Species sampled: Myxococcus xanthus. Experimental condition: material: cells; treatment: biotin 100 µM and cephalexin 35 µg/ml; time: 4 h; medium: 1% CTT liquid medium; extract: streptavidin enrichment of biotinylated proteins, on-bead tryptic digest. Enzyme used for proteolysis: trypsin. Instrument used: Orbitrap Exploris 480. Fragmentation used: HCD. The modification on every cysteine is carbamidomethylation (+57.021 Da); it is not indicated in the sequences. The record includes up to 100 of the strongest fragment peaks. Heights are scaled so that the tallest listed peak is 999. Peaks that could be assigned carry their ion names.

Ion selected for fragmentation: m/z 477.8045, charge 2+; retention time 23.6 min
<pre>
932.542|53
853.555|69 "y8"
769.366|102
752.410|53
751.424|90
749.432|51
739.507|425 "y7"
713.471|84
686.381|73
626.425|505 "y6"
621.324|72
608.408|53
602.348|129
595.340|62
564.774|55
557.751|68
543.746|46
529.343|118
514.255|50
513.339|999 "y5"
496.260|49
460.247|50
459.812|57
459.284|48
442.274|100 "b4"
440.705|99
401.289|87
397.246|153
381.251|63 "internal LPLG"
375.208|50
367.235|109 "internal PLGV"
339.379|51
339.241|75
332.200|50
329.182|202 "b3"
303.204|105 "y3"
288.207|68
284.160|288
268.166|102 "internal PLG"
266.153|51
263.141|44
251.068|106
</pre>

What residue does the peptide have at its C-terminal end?
K (lysine).

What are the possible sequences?
TNILPLGVK
Estimated confidence: near certain

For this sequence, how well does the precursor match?
Expected m/z 477.8028; deviation +3.6 ppm.

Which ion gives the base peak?
The ion y5 accounts for m/z 513.339: the last 5 residues (PLGVK), charge 1+.

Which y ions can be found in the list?
y3, y5, y6, y7 and y8.

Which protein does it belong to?
histidine kinase (HNV28_01545, A0A4Y6CCL2), residues 231 to 239; number of other genes with the same peptide: 1.